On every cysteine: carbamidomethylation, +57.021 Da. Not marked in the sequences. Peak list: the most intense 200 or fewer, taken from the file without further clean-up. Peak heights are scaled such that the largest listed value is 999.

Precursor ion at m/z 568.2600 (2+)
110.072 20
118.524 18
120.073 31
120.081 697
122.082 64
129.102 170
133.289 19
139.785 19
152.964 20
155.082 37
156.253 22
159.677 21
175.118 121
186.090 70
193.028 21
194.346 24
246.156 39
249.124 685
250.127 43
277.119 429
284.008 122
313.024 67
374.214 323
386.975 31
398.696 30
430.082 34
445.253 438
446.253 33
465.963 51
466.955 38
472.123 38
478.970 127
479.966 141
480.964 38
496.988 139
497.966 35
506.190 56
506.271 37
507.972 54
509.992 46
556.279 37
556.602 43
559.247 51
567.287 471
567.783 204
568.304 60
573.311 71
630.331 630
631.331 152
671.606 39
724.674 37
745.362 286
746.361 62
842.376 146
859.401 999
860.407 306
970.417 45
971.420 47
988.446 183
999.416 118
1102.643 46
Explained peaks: y1 +R at 175.118, y2 +A at 246.156, y4 +GA at 374.214, y5 +A at 445.253, y6 +Q at 573.311, y7 +G at 630.331, y8 +D at 745.362, y9 +N at 859.401, y10 +E at 988.446, b2 +FE at 277.119, b4 +ND at 506.190, y6-NH3 at 556.279, y9-NH3 at 842.376, y10-NH3 at 971.420, a2 at 249.124, precursor-H2O++ at 559.247, imm(F) at 120.081, a2 M+1 at 250.127, y5 M+1 at 446.253, y7 M+1 at 631.331, y8 M+1 at 746.361, y9 M+1 at 860.407
Leading candidate: FENDGQAGAAR (0.99)
PTMs: none
Monoisotopic mass: 1134.5054 Da
Precursor error: +0.0 ppm
From protein: U2 small nuclear ribonucleoprotein B'' (SNRPB2, P08579)
Position in protein: 194-204
Taxon: Homo sapiens
Measured neutral mass: 1134.505 Da
Stretches of unproven order: G8-A9

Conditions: The origin of the sample is Homo sapiens. For these spectra the fragmentation method was HCD.